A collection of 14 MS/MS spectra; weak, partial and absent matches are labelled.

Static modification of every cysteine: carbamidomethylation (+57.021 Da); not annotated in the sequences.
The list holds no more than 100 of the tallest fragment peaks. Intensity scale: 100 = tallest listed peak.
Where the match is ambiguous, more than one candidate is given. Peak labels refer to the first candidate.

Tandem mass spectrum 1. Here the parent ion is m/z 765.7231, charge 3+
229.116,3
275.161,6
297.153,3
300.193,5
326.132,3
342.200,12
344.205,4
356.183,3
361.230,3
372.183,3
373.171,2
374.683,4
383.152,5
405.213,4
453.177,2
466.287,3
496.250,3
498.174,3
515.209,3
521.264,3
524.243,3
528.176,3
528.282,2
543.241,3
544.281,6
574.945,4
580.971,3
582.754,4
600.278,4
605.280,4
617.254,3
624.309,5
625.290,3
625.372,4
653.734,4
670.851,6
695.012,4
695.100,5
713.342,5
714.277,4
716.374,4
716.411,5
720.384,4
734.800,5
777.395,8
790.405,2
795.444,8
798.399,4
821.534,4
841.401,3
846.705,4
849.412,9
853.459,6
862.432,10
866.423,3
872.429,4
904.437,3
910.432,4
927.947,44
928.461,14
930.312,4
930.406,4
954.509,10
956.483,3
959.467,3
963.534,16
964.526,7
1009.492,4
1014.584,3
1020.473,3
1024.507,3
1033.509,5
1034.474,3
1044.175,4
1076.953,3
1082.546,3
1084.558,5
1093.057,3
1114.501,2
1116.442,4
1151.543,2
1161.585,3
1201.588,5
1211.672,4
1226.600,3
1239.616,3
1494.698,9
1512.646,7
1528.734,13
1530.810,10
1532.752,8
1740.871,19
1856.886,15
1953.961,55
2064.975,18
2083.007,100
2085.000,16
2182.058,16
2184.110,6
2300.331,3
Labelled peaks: 716.411 y6+, 853.459 y7+ +H, 954.509 y8+ +T, 1211.672 y10+ +KE, 670.851 y11++ +E, 720.384 y12++ +V, 777.395 y13++ +N, 927.947 y16++ +N(deam)GE, 1953.961 y17+ +V, 2083.007 y18+ +E, 2182.058 y19+ +V, 342.200 b3+ +LVE, 2064.975 y18-H2O+, 1033.509 y18-NH3++, 1082.546 y19-H2O++, 713.342 b13-NH3++, 959.467 b17-NH3++, 229.116 VE internal, 496.250 KETH internal
Sequences that fit:
1) LVEVN(deam)GENVEKETHQQVVSR: 90%
2) LVEVNGEN(deam)VEKETHQQVVSR: 10%
Order not shown by the fragments: N5-E7, K11-E12, Q15-R20

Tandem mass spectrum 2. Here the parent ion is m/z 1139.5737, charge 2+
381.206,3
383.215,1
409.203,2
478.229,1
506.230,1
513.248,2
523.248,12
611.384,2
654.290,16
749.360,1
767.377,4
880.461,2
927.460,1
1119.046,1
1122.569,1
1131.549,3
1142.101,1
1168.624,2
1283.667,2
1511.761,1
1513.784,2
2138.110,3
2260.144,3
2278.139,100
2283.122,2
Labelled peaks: 611.384 y5+, 1168.624 y11+, 1283.667 y12+ +D, 1511.761 y14+ +LD, 409.203 b4+, 523.248 b5+ +N, 654.290 b6+ +M, 767.377 b7+ +I, 880.461 b8+ +L, 506.230 b5-NH3+, 749.360 b7-H2O+, 2278.139 prec+
Sequences that fit:
1) (+26)-DGPLNMILDDGGDLTNLIHTK: 35%

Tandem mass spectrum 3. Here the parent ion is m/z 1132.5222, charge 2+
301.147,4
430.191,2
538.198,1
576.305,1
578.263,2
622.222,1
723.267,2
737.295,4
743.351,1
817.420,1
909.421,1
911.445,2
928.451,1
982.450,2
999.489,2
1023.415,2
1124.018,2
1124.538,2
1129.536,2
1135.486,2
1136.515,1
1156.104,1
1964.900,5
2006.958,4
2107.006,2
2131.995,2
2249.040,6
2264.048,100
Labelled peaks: 301.147 y3+ +PAN, 430.191 y4+ +E, 737.295 y6+ +CF, 1023.415 y9+ +TNA, 1136.515 y10+ +I, 928.451 b8+, 999.489 b9+ +A, 982.450 b17++, 2131.995 b19+ +PA, 909.421 b16-NH3++, 1124.018 prec-NH3++
Sequences that fit:
1) AYHEQLSVAEITNACFEPAN: 90%
Peptide ends: one end was not made by the enzyme
Order not shown by the fragments: A1-V8, T12-A14, C15-F16, P18-A19

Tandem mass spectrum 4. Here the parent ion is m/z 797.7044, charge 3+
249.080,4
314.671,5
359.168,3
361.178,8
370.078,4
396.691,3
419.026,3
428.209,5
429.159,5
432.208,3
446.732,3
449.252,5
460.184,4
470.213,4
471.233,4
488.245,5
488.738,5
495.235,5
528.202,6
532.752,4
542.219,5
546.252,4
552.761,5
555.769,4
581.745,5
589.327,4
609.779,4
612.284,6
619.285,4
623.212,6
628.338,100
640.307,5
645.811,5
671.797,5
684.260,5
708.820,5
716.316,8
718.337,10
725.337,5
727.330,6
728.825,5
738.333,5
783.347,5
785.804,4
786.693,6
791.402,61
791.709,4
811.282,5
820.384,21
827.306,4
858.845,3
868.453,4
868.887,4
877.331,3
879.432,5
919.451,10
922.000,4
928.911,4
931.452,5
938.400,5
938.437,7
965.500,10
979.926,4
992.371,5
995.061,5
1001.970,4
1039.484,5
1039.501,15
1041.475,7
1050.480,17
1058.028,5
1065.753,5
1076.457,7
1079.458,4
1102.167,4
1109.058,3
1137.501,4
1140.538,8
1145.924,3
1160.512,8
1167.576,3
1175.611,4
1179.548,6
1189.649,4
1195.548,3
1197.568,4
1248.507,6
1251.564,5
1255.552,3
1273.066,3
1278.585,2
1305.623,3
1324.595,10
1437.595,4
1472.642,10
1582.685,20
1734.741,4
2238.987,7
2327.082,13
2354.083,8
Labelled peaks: 361.178 y3+ +ADR, 628.338 y6+ +PGI, 314.671 y6++, 791.402 y7+ +Y, 938.437 y8+ +M(ox), 1039.484 y9+ +T, 1140.538 y10+ +T, 1197.568 y11+ +G, 1472.642 y14+ +MSG, 820.384 b7+, 919.451 b8+ +V, 1050.480 b9+ +M, 1251.564 b12+ +SGG, 727.330 b14++ +TT, 1179.548 y11-H2O+, 619.285 y12-NH3++, 1324.595 y13-NH3+, 718.337 b14-H2O++, 1582.685 b15-H2O+, 791.709 prec-H2O+++, 460.184 NN(deam)VM internal
Sequences that fit:
1) KDLYANN(deam)VMSGGTTM(ox)YPGIADR: 55%
2) KDLYAN(deam)NVMSGGTTM(ox)YPGIADR: 30%
Protein's organism: Mus musculus

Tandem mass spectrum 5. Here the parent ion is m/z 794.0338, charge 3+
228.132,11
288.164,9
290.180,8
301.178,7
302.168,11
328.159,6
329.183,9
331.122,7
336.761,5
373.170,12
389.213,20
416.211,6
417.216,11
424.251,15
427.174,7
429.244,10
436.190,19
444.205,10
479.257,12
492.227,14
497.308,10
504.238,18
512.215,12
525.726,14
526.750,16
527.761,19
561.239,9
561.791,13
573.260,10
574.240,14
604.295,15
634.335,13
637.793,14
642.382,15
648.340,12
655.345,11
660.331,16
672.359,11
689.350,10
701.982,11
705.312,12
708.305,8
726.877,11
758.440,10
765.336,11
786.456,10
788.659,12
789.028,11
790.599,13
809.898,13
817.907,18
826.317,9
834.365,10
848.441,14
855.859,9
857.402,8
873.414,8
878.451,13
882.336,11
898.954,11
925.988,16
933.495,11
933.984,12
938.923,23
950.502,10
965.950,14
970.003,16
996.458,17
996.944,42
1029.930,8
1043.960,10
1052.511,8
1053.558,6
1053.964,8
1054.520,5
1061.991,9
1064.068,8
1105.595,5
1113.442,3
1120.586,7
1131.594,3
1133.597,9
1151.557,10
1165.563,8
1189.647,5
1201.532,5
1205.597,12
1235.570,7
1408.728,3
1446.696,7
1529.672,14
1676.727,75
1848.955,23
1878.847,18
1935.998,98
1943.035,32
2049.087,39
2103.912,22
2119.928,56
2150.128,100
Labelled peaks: 604.295 y5+, 834.365 y7+ +TE, 1529.672 y13+, 765.336 y13++, 1676.727 y14+ +F, 938.923 y16++ +SI, 996.458 y17++ +D, 2119.928 y18+ +Q, 389.213 b3+ +FIQ, 504.238 b4+ +D, 573.260 b5-H2O+, 574.240 b5-NH3+
Sequences that fit:
1) FIQDSIFGLCPHMTEDNKDL: 75%

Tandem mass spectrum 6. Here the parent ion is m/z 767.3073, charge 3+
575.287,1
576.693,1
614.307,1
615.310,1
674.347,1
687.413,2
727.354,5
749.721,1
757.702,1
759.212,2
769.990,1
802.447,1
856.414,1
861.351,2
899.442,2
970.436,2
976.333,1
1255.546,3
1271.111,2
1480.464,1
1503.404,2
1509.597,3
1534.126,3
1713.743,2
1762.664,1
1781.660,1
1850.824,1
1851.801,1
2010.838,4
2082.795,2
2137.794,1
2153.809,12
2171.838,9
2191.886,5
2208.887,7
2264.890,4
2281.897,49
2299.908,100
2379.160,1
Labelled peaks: 687.413 y6+, 802.447 y7+ +D, 1713.743 y15+, 1850.824 y16+ +H, 2010.838 y17+ +C, 759.212 b6+, 576.693 b9++ +LLE(ca), 2082.795 b17+, 2153.809 b18+ +A, 899.442 y8-H2O+, 1480.464 b12-H2O+, 976.333 b16-H2O++, 2299.908 prec+
Sequences that fit:
1) ECCHGDLLECADDRAELAK with a calcium ion in place of two protons (+37.947 Da); the site is not settled: 40%

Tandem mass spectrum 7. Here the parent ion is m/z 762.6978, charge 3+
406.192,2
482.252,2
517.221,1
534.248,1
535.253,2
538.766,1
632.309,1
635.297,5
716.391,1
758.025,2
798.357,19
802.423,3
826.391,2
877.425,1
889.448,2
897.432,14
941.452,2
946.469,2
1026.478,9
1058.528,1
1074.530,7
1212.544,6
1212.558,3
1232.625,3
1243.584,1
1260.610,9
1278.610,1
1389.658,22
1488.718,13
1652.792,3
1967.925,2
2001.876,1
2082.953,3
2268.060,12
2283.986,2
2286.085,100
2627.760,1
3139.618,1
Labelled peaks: 406.192 y4+, 534.248 y5+ +Q, 635.297 y6+ +T, 798.357 y7+ +Y, 897.432 y8+ +V, 1026.478 y9+ +E, 1212.558 y10+ +W, 2001.876 y18+, 802.423 b7+, 889.448 b8+ +S, 946.469 b9+ +G, 1074.530 b10+ +Q, 1260.610 b11+ +W, 1389.658 b12+ +E, 1488.718 b13+ +V, 826.391 b14++ +Y, 1967.925 b17+ +TQS, 2082.953 b18+ +N(deam), 517.221 y5-NH3+, 1243.584 b11-NH3+, 2286.085 prec+
Sequences that fit:
1) KRPDFASSGQWEVYTQSN(deam)GK: 95%
Protein's organism: Mus musculus
Order not shown by the fragments: K1-R2, P3-S7, G19-K20

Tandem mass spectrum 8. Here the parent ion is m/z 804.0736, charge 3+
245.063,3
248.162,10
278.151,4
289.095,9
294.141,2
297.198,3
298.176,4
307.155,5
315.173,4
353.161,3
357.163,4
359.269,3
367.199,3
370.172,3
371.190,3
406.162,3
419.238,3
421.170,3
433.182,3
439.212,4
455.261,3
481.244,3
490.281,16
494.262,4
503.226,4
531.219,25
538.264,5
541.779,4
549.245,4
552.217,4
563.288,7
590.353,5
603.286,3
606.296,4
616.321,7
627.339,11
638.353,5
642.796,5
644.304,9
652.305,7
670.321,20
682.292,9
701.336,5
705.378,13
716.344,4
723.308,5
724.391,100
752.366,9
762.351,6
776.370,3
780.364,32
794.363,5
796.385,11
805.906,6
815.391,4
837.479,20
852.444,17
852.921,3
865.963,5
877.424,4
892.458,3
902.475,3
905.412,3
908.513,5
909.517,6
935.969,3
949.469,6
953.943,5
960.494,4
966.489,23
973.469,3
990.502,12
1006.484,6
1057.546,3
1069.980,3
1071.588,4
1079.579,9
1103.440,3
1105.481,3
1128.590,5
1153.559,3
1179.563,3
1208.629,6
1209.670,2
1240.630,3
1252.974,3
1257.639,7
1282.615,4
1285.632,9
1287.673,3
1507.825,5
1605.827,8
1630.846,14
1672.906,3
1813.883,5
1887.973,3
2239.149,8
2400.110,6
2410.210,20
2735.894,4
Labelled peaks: 419.238 y3+ +IMR, 490.281 y4+ +A, 627.339 y5+ +H, 724.391 y6+ +P, 837.479 y7+ +L, 908.513 y8+ +A, 1071.588 y9+ +Y, 1128.590 y10+ +G, 1257.639 y11+ +E, 1630.846 y14+ +PIY, 780.364 b8+, 877.424 b9+ +P, 439.212 b9++, 990.502 b10+ +I, 1153.559 b11+ +Y, 1282.615 b12+ +E, 670.321 b13++ +G, 1240.630 y11-NH3+, 549.245 b6-H2O+, 762.351 b8-H2O+, 973.469 b10-NH3+, 752.366 a8+, 2410.210 prec+, 421.170 EGYA internal, 909.517 y8+ isotope
Sequences that fit:
1) GDGVTHNVPIYEGYALPHAIMR: 99%
Peptide ends: one end was not made by the enzyme
Order not shown by the fragments: G1-V8, I20-R22

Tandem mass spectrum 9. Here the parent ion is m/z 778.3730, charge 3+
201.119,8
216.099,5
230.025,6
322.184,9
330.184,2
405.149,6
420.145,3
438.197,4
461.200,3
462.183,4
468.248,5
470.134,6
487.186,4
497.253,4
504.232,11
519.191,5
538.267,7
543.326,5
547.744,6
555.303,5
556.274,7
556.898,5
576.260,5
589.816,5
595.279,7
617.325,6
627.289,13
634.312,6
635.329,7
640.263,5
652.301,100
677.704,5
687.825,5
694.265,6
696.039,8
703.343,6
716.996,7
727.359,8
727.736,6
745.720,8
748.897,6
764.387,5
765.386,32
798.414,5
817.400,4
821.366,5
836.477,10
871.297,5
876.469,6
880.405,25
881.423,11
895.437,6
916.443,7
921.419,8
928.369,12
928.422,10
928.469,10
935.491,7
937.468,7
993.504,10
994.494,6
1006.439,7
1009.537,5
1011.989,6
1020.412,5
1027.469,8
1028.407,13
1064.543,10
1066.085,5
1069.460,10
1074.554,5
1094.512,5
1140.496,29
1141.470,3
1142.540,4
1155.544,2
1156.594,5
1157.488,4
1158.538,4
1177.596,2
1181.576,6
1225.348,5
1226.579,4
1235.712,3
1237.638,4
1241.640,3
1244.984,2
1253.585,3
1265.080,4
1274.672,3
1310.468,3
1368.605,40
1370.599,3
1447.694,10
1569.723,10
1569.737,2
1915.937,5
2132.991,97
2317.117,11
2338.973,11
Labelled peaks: 322.184 y2+ +FR, 538.267 y4+ +TN(deam), 595.279 y5+ +G, 652.301 y6+ +G, 765.386 y7+ +L, 880.405 y8+ +D, 993.504 y9+ +L, 497.253 y9++, 1064.543 y10+ +A, 817.400 y15++, 2132.991 y20+, 201.119 b2+ +SI, 727.359 b14++, 216.099 GGT internal
Sequences that fit:
1) SIPDGTEHGDFLALDLGGTN(deam)FR: 85%
Protein's organism: Mus musculus
Order not shown by the fragments: S1-I2, P3-E7, H8-L12, T19-N20, F21-R22

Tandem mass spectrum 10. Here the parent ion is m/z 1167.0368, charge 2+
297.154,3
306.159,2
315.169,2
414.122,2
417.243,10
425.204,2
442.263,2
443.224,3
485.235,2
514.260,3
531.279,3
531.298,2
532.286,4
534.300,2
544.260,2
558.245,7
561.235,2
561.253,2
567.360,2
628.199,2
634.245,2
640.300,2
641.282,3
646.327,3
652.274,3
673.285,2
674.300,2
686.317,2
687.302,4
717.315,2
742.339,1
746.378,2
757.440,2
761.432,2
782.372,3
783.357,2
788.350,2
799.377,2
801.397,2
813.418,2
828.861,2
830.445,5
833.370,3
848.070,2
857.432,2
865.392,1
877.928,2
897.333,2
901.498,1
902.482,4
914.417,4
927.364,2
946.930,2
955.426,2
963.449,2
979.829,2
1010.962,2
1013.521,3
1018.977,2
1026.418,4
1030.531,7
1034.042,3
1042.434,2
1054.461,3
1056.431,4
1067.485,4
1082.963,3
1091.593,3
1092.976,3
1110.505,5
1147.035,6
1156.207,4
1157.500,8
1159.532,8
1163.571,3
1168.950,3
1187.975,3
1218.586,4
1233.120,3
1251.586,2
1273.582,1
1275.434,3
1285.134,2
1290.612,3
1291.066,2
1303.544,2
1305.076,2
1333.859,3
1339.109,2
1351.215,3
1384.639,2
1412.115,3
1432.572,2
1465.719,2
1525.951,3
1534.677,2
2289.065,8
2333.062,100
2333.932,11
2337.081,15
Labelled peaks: 417.243 y3+ +LER, 531.298 y4+ +N, 830.445 y6+ +K(carb)Q, 901.498 y7+ +A, 1030.531 y8+ +E, 1290.612 y10+ +EM, 1534.677 y12+ +DE, 315.169 b3+ +NSL, 443.224 b4+ +Q, 558.245 b5+ +D, 686.317 b6+ +Q, 914.417 b8+ +LD, 1303.544 b11+ +EEM, 1432.572 b12+ +E, 514.260 y4-NH3+, 813.418 y6-NH3+, 1013.521 y8-NH3+, 1273.582 y10-NH3+, 297.154 b3-H2O+, 782.372 b7-NH3+, 1026.418 b9-NH3+, 828.861 b14-H2O++, 2333.062 prec+
Sequences that fit:
1) NSLQDQLDEEMEAK(carb)QNLER: 85%
Protein's organism: Mus musculus
Order not shown by the fragments: N1-L3, E10-M11, K14-Q15, L17-R19

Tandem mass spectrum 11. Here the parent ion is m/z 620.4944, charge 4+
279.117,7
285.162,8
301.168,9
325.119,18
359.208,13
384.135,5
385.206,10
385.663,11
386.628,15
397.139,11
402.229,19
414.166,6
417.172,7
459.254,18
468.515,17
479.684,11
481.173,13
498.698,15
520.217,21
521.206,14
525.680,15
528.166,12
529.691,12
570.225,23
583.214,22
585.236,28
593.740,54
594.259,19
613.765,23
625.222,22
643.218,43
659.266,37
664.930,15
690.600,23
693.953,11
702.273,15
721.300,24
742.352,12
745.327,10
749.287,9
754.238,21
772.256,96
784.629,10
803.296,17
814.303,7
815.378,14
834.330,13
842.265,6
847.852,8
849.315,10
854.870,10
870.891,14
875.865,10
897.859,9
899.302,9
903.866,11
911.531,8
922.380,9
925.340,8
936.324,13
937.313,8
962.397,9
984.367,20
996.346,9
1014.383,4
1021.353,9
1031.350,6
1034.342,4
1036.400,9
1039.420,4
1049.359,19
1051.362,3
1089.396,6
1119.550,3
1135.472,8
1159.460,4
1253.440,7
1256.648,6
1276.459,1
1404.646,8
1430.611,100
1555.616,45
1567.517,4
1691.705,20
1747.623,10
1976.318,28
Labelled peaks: 402.229 y4+, 459.254 y5+ +G, 1039.420 y10+, 520.217 y10++, 593.740 y11++ +F, 659.266 y12++ +M, 1430.611 y13+ +I, 962.397 y17++, 384.135 b3+ +DMH, 643.218 b6+ +GDS, 772.256 b7+ +E, 386.628 b7++, 1049.359 b9+ +YN, 749.287 b13++, 1747.623 b15+ +PD(ca), 385.206 y4-NH3+, 585.236 y11-NH3++, 754.238 b7-H2O+, 1031.350 b9-H2O+, 1276.459 b11-NH3+
Sequences that fit:
1) DMHGDSEYNIMFGPDICGPGTK with a calcium ion in place of two protons (+37.947 Da); the site is not settled: 90%
Protein's organism: Mus musculus

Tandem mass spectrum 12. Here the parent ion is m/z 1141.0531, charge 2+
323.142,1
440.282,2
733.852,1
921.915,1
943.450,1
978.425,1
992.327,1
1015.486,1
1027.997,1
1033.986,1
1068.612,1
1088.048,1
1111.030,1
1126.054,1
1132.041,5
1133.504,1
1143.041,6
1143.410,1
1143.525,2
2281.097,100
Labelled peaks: 943.450 y8+, 440.282 b4+, 1132.041 prec-H2O++, 2281.097 prec+
Sequences that fit:
1) NVIIWGN(deam)HSSTQYPDVNHAK: 35%
2) NVIIWGNHSSTQ(deam)YPDVNHAK: 10%

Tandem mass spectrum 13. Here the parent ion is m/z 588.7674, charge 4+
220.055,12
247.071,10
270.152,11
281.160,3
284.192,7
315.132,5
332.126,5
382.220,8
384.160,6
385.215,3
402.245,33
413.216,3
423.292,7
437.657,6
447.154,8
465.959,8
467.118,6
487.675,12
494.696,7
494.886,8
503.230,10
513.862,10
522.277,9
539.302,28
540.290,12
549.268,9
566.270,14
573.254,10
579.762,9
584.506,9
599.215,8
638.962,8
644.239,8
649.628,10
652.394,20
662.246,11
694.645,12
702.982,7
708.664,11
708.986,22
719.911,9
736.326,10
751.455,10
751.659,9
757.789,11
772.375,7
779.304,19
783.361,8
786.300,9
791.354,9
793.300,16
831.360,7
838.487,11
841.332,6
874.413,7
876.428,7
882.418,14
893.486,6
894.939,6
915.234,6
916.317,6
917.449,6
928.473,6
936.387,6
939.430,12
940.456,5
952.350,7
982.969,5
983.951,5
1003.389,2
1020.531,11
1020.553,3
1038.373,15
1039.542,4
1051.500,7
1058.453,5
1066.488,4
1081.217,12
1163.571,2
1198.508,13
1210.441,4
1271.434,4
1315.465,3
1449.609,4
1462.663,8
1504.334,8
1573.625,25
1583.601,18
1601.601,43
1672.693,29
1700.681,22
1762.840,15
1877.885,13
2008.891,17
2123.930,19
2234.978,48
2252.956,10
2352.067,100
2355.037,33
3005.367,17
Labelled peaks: 402.245 y3+ +NLR, 539.302 y4+ +H, 270.152 y4++, 652.394 y5+ +L, 751.455 y6+ +V, 838.487 y7+ +S, 1877.885 y16+, 939.430 y16++, 2008.891 y17+ +M, 2123.930 y18+ +D, 708.664 y18+++, 2252.956 y19+ +E, 751.659 y19+++, 1601.601 b14+, 1700.681 b15+ +V, 385.215 y3-NH3+, 522.277 y4-NH3+, 1020.553 y9-H2O+, 894.939 y15-H2O++, 2234.978 y19-H2O+, 1583.601 b14-H2O+, 584.506 prec-NH3++++, 447.154 EDMA internal
Sequences that fit:
1) VEDMAELTCLNEASVLHNLR with a calcium ion in place of two protons (+37.947 Da); the site is not settled: 40%

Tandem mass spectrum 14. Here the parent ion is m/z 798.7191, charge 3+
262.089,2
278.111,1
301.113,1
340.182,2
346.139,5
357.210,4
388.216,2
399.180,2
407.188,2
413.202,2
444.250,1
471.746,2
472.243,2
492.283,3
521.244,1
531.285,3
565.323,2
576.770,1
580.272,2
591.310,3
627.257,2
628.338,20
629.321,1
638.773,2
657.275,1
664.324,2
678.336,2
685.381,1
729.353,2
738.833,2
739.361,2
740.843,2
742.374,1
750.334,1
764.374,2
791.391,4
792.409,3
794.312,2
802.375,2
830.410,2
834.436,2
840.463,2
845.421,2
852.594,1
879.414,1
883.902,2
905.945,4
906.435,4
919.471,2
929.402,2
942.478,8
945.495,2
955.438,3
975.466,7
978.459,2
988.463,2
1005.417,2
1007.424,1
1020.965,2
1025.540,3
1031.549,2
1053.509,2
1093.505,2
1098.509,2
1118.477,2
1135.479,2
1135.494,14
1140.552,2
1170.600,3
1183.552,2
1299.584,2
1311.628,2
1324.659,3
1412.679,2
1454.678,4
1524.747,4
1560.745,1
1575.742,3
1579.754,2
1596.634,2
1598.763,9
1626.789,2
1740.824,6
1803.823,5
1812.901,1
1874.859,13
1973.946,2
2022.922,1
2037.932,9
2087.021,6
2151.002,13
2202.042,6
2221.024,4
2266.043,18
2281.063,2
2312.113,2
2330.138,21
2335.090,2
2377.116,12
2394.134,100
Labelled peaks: -
Sequences that fit: no peptide assigned

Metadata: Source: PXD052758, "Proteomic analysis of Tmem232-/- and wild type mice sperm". The sample comes from Mus musculus. Protein digestion was performed with trypsin. Instrument | timsTOF Pro. The software merged each recognised isotope cluster into one peak at charge 1.